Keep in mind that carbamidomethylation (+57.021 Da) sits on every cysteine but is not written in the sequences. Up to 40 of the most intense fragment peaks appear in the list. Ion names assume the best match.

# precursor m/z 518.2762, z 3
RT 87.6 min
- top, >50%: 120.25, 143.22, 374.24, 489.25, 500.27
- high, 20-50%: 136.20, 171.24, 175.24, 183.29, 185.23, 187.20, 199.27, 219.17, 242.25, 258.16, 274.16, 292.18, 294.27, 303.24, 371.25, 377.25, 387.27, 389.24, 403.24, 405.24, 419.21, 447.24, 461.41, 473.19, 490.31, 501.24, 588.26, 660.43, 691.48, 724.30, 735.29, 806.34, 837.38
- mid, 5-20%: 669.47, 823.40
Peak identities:
- 175.24: y1 +R
- 303.24: y3 +GA
- 374.24: y4 +A
- 489.25: y5 +D
- 588.26: y6 +V
- 735.29: y7 +F
- 806.34: y8 +A
- 171.24: b2 +GI
- 143.22: a2
- 120.25: Imm-F
- 136.20: Imm-Y
First choice: GIGYATALAFVDAGAR
How sure: confident, 99%
PTMs: none
Intensity explained: 41%
Bonds covered: 8 of 15
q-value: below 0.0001

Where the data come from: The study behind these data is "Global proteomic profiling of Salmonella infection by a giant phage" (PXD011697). Taxon: Salmonella phage SPN3US. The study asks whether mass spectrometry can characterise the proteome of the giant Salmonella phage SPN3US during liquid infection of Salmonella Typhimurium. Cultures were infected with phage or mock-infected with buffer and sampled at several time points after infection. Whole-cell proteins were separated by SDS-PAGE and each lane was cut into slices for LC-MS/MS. The sample: material: cells; medium: M9CA medium with glucose. Peptides were generated by digestion with trypsin. Run on Orbitrap Fusion Lumos. The fragment scans are low resolution (about ±0.5 m/z).